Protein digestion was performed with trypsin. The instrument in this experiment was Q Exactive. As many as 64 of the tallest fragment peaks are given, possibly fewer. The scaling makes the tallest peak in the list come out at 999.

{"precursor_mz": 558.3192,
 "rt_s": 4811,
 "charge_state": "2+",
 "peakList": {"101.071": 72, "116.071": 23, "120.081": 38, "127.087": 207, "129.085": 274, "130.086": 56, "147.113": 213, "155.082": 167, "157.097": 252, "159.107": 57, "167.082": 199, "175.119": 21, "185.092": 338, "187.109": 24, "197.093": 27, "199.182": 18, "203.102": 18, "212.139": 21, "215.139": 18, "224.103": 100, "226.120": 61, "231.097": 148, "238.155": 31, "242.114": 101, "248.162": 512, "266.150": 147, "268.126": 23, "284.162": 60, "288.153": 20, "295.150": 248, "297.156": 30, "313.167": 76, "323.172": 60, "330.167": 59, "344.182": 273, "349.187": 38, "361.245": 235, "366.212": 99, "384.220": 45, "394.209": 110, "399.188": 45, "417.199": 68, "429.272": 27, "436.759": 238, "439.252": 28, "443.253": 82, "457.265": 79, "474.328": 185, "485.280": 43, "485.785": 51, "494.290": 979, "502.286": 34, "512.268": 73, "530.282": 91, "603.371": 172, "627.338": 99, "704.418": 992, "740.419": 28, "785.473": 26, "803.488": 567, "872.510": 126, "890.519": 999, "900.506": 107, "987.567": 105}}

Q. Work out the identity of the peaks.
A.
101.07	a2
127.09	int(GP-CO)
130.09	y1-NH3
147.11	y1
155.08	int(GP)
157.10	int(PS-CO)
167.08	int(PS-H2O)
185.09	int(PS)
187.11	int(SV)
203.10	int(TE-CO)
215.14	int(IT)
224.10	int(GPS-H2O)
226.12	b3
231.10	int(TE)
242.11	int(GPS)
248.16	y2
266.15	int(PSV-H2O)
284.16	int(PSV)
288.15	int(SVT)
330.17	int(VTE)
344.18	int(TEL)
361.25	y3
394.21	b5-H2O
417.20	int(SVTE)
436.76	y8-H2O²⁺
443.25	int(VTEL)
457.27	int(TELI)
474.33	y4
485.28	y9-H2O²⁺
485.79	y9-H2O²⁺ M+1
494.29	y9²⁺
603.37	y5
627.34	int(PSVTEL)
704.42	y6
785.47	y7-H2O
803.49	y7
872.51	y8-H2O
890.52	y8
987.57	y9

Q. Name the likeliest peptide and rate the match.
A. AGPSVTELITK
Confidence in the match: 99%

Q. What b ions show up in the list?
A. b3.

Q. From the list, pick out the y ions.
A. y1, y2, y3, y4, y5, y6, y7, y8 and y9.

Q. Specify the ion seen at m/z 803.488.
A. m/z 803.488 is labelled y7, which refers to the last 7 residues (VTELITK), charge 1+.

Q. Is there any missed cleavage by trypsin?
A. None were missed.